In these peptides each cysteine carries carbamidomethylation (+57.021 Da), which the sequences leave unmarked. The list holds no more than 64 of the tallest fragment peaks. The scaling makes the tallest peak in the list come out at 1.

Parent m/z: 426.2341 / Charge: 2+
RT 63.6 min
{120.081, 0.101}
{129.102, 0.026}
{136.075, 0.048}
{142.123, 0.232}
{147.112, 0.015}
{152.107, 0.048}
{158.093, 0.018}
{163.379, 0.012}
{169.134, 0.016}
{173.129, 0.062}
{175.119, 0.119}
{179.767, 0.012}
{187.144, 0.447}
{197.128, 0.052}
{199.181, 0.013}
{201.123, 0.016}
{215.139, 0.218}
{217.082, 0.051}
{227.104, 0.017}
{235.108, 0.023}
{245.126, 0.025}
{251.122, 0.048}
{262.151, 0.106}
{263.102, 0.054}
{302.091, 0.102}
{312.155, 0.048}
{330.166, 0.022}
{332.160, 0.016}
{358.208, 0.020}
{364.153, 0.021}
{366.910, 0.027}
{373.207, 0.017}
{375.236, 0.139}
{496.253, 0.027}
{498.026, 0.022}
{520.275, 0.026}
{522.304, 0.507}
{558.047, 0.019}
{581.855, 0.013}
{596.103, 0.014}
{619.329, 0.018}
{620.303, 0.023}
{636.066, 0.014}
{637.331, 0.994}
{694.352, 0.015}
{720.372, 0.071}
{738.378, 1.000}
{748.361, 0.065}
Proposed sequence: ITDFLSR, probability 0.99
PTMs: none
Chemical formula: C38H62N10O12
Theoretical neutral mass: 850.4549 Da
Backbone bonds with an ion: 6 of 6
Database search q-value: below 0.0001
Peak identities: 120.081 (F immonium), 158.093 (y(1)-NH3+), 173.129 (int. LS-CO), 175.119 (y(1)+), 187.144 (a(2)+), 197.128 (b(2)-H2O+), 201.123 (int. LS), 215.139 (b(2)+), 217.082 (int. TD), 235.108 (int. DF-CO), 245.126 (y(2)-NH3+), 262.151 (y(2)+), 263.102 (int. DF), 312.155 (b(3)-H2O+), 330.166 (b(3)+), 358.208 (y(3)-NH3+), 364.153 (int. TDF), 375.236 (y(3)+), 522.304 (y(4)+), 620.303 (y(5)-NH3+), 637.331 (y(5)+), 720.372 (y(6)-H2O+), 738.378 (y(6)+)

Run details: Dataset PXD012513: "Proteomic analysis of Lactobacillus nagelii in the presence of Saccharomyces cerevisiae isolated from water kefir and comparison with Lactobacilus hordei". Recorded for this sample: organism: Liquorilactobacillus hordei; strain: TMW 1.1822; material: whole culture cells; treatment: none (single culture); time: 10 hour; medium: water kefir medium. Enzymatic digestion was performed using trypsin. The peptide ions were fragmented by HCD; the mass spectrometer was Q Exactive HF.